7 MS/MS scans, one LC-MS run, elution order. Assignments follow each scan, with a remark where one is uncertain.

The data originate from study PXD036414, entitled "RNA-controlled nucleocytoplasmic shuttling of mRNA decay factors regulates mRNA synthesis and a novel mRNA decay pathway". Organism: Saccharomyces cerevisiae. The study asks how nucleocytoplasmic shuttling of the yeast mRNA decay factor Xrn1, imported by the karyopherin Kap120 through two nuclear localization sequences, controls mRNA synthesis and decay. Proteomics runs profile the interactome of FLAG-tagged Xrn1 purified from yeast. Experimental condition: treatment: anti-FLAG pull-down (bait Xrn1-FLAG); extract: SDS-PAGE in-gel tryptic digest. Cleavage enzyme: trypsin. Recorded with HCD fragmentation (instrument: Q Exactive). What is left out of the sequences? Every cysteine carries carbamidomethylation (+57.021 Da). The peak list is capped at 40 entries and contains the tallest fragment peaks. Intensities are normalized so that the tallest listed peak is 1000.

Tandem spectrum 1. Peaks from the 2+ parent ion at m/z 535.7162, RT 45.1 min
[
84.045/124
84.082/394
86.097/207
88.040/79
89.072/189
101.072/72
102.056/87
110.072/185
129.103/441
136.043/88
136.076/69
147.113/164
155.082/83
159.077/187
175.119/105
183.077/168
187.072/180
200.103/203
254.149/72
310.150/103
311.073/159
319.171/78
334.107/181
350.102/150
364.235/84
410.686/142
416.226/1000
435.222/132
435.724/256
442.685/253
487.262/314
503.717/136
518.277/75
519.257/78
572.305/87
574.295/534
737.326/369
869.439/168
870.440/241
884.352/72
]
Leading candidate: DAM(ox)M(diox)SAPGSR
Chance of being right: 90%
Intensity explained: 49%
Protein match: ATP-dependent RNA helicase DED1 (DED1, P06634)
Neutral mass: 1069.418 Da
Fragment assignments: 416.226: y4 | 574.295: y6 | 737.326: y7 | 487.262: y5 | 442.685: y8^2 | 159.077: a2 | 334.107: b3 | 187.072: b2 | 311.073: internal M(ox)M(diox) | 410.686: y8-CH4SO^2 | 503.717: prec-CH4SO^2 | 175.119: y1 | 155.082: internal PG | 88.040: a1 | 319.171: y3

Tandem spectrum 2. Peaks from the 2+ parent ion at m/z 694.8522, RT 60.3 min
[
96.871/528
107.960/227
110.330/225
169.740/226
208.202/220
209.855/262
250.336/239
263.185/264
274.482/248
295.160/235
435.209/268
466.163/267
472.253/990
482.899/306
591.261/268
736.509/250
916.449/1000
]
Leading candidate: SRLDPALGGGSSDR picked at isotope +1
Chance of being right: 60%
Neutral mass: 1387.690 Da (M+1 peak)
Fragment assignments: 916.449: y10 | 472.253: b4

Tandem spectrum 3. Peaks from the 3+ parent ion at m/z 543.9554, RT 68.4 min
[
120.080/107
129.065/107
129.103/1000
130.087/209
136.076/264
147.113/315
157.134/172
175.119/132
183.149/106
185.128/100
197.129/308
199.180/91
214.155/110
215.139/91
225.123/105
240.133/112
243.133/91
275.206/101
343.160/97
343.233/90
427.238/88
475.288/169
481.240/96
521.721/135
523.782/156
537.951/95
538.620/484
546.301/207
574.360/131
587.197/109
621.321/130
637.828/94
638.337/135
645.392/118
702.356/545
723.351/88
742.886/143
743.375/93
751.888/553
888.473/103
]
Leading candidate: QIEQLENEAVAEKK picked at isotope +1
Chance of being right: 90%
Intensity explained: 36%
Protein match: U3 small nucleolar RNA-associated protein MPP10 (MPP10, P47083)
Neutral mass: 1628.844 Da (M+1 peak)
Fragment assignments: 129.103: y1-H2O | 147.113: y1 | 130.087: y1-NH3 | 475.288: y4 | 574.360: y5 | 621.321: y11-NH3^2 | 645.392: y6 | 214.155: a2 | 225.123: b2-NH3 | 888.473: y8 | 275.206: y2 | 481.240: b4-H2O | 537.951: prec-NH3^3

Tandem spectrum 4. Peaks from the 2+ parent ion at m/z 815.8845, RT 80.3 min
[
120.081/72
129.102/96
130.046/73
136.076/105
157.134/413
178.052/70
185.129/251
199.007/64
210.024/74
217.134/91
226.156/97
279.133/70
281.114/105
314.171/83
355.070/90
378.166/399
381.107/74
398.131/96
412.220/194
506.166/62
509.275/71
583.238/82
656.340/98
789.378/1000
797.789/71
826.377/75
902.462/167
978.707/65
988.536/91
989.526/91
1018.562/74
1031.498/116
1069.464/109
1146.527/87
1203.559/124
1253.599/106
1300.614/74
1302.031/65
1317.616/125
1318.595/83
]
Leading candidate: AIENGDEIPKGEPFD
Chance of being right: 99%
Intensity explained: 65%
Protein match: 5'-3' exoribonuclease 1 (XRN1, P22147)
Neutral mass: 1629.754 Da
Fragment assignments: 789.378: y7 | 157.134: a2 | 378.166: y3 | 185.129: b2 | 412.220: internal PKGE | 902.462: y8 | 1203.559: y11 | 1031.498: y9 | 1253.599: b12 | 281.114: y2 | 656.340: internal PKGEPF | 226.156: internal PK | 1146.527: y10 | 314.171: b3 | 583.238: b6-NH3 | 120.081: immonium F | 509.275: internal PKGEP

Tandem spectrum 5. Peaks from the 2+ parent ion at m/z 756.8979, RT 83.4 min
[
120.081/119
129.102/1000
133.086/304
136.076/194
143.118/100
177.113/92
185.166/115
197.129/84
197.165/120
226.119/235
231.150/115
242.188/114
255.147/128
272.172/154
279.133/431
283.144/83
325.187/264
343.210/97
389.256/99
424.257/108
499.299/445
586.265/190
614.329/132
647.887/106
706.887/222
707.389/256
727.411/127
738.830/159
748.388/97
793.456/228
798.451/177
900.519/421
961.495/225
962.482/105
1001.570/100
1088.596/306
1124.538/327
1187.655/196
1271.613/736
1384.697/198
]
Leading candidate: KIFYM(diox)AIDGVAPR
Chance of being right: 90%
Intensity explained: 39%
Protein match: 5'-3' exoribonuclease 1 (XRN1, P22147)
Neutral mass: 1511.781 Da
Fragment assignments: 1271.613: y11 | 499.299: y5 | 1124.538: y10 | 325.187: internal GVAP | 1384.697: y12 | 136.076: immonium Y | 798.451: y8 | 272.172: y2 | 614.329: y6 | 255.147: y2-NH3 | 727.411: y7 | 120.081: immonium F | 242.188: b2 | 389.256: b3 | 748.388: prec-NH3^2 | 343.210: y3

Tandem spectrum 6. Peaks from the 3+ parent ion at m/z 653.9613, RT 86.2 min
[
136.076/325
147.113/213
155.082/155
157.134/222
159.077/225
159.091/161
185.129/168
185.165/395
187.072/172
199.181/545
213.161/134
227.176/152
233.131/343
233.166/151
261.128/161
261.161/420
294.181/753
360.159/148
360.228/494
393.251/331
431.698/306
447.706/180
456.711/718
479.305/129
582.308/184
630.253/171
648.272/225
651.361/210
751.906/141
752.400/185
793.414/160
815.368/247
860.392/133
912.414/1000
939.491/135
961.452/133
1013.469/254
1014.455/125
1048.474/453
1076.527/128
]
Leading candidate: GEPFDSNSITPGTEFM(diox)AK
Chance of being right: 40%
Neutral mass: 1958.862 Da
Fragment assignments: 912.414: y8 | 456.711: y8^2 | 1048.474: b10 | 1013.469: y9 | 815.368: y7 | 159.077: a2 | 648.272: prec-NH3^3 | 147.113: y1 | 447.706: y8-H2O^2 | 187.072: b2 | 360.159: internal PFD

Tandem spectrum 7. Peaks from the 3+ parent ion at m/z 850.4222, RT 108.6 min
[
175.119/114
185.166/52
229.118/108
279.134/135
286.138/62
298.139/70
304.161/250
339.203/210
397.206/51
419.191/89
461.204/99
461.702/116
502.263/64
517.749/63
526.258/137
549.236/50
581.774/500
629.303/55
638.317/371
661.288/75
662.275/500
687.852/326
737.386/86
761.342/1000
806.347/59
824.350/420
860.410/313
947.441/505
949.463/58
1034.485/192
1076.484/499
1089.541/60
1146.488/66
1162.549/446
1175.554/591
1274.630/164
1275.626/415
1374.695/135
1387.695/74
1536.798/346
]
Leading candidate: SPTPDYYPLQLVVESVVNEDER
Chance of being right: 95%
Intensity explained: 71%
Protein match: 5'-3' exoribonuclease 1 (XRN1, P22147)
Neutral mass: 2548.245 Da
Fragment assignments: 761.342: y6 | 1175.554: y10 | 947.441: y8 | 662.275: y5 | 1076.484: y9 | 1162.549: b10 | 824.350: b7 | 1275.626: b11 | 860.410: y7 | 304.161: y2 | 339.203: internal PLQ | 1034.485: b9 | 1274.630: y11 | 1374.695: b12 | 175.119: y1 | 229.118: internal VE | 419.191: y3 | 661.288: b6 | 1387.695: y12 | 502.263: internal YPLQ | 286.138: b3 | 806.347: b7-H2O | 629.303: y11-NH3^2